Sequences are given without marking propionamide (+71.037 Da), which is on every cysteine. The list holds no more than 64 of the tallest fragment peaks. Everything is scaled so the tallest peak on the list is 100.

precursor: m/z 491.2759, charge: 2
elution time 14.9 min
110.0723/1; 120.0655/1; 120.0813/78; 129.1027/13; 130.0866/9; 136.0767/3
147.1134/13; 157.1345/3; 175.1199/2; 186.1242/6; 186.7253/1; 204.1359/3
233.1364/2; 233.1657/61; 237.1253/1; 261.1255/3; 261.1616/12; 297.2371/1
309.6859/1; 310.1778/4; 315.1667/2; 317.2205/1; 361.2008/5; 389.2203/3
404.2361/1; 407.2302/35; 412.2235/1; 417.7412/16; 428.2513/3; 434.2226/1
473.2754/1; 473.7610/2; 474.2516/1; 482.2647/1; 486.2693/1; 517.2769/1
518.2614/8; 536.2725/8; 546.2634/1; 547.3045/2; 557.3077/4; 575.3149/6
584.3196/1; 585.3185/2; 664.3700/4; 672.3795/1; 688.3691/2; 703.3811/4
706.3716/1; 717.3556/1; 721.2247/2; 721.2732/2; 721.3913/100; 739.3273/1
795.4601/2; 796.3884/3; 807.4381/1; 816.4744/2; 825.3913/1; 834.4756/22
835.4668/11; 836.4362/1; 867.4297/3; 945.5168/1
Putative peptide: FLGKEPYK [99%]
Formula: C48H72N10O12
Monoisotopic mass: 980.5331 Da
Error: +4.2 ppm
Bond coverage: 7 of 7
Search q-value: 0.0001
Assignments: y(1) (147.1134), y(2) (310.1778), y(3) (407.2302), y(4) (536.2725), y(5) (664.3700), y(6) (721.3913), y(6)²⁺ (361.2008), y(7) (834.4756), y(7)²⁺ (417.7412), b(2) (261.1616), b(6) (672.3795), y(1)-H2O (129.1027), y(1)-NH3 (130.0866), y(3)-H2O (389.2203), y(4)-H2O (518.2614), y(6)-H2O (703.3811), b(5)-H2O (557.3077), a(2) (233.1657), internal GK (186.1242), internal PY (261.1255), internal GKE (315.1667), internal GKEP (412.2235), internal LGKE (428.2513), immonium F (120.0813), immonium Y (136.0767)

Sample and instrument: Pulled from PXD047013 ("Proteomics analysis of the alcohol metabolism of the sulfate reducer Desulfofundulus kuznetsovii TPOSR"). This one is from Desulfofundulus sp. TPOSR. Proteins were cut into peptides with trypsin. The measurements used Orbitrap Exploris 480 as the mass spectrometer and HCD for fragmentation.